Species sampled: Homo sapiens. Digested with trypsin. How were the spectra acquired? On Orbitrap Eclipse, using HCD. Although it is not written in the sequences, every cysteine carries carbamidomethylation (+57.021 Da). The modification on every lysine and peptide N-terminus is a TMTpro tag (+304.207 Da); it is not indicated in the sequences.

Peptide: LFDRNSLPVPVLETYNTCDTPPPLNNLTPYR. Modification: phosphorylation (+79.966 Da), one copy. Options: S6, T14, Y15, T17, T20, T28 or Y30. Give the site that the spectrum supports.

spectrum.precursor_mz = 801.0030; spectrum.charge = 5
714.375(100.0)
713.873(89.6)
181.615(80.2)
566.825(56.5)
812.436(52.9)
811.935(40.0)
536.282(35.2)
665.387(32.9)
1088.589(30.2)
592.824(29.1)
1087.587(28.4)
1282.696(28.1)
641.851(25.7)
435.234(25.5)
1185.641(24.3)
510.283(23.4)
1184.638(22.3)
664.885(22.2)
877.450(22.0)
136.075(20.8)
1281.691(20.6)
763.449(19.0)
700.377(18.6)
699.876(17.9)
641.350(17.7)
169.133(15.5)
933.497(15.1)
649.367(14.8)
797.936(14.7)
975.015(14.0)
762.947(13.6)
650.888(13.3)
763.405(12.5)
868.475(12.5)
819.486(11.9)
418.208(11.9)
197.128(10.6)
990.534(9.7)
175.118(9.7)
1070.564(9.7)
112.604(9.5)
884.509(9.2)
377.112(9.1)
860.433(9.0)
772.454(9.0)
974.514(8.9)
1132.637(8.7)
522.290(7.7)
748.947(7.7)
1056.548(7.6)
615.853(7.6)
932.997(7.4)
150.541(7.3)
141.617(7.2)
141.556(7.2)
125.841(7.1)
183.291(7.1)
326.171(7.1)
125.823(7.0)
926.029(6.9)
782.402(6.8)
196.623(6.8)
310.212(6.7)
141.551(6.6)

The ions b9++ at 713.873, b11++ at 811.935 and b12++ at 868.475 fit S6 and not T14. b9++ at 713.873, b11++ at 811.935 and b12++ at 868.475 can be matched with the modification on S6, but not with it on Y15. The ion evidence from b9++ at 713.873, b11++ at 811.935 and b12++ at 868.475 matches a modified S6 and not a modification on T17. The position is S6, as in LFDRNS[Phospho]LPVPVLETYNTCDTPPPLNNLTPYR.

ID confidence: 0.99
Peaks accounted for: y1 = 175.118, y3 = 435.234, y4 = 536.282, y5 = 649.367, y6 = 763.405, y7 = 877.450, y8 = 990.534, y9 = 1087.587, y10 = 1184.638, y10++ = 592.824, y11 = 1281.691, y11++ = 641.350, b9++ = 713.873, b11++ = 811.935, b12++ = 868.475, b13++ = 932.997, y3-NH3 = 418.208, y9-NH3 = 1070.564, b6-H3PO4++ = 510.283, b7-H3PO4 = 1132.637, b7-H3PO4++ = 566.825, b9-H3PO4++ = 664.885, b11-H3PO4++ = 762.947, b12-H3PO4++ = 819.486, b14-H2O++ = 974.514, b14-NH3++ = 975.015, internal-PV-CO = 169.133, internal-PV = 197.128, internal-LPV = 310.212, internal-TCD = 377.112, imm. Y = 136.075, y11++ isotope = 641.851, b9-H3PO4++ isotope = 665.387, b9++ isotope = 714.375, b11-H3PO4++ isotope = 763.449, b11++ isotope = 812.436, b13++ isotope = 933.497, y9 isotope = 1088.589, y10 isotope = 1185.641, y11 isotope = 1282.696